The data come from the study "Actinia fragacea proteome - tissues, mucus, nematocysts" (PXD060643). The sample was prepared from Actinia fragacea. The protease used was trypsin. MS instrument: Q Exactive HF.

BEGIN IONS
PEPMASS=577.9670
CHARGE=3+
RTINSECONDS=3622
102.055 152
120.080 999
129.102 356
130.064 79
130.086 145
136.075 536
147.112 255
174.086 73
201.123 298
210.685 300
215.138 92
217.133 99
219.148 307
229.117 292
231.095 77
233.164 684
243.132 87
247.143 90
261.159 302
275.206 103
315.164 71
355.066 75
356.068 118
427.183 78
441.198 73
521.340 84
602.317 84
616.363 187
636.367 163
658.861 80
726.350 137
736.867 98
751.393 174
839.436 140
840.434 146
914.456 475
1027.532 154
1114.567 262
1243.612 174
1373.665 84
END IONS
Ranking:
1) IFVEESIYDDFVKK [secure, 99%]
Formula: C82H122N16O25 | Monoisotopic mass: 1730.8767 Da | Precursor error: +1.4 ppm | Share of listed intensity explained: 73% | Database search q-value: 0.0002 | Neutral mass: 1730.879 Da
Annotation:
y1 147.112
y2 275.206
y4 521.340
y5 636.367
y6 751.393
y7 914.456
y8 1027.532
y9 1114.567
y10 1243.612
b2 261.159
y1-H2O 129.102
y1-NH3 130.086
a2 233.164
internal SI 201.123
internal FV-CO 219.148
internal VE 229.117
internal FV 247.143
imm E 102.055
imm F 120.080
imm Y 136.075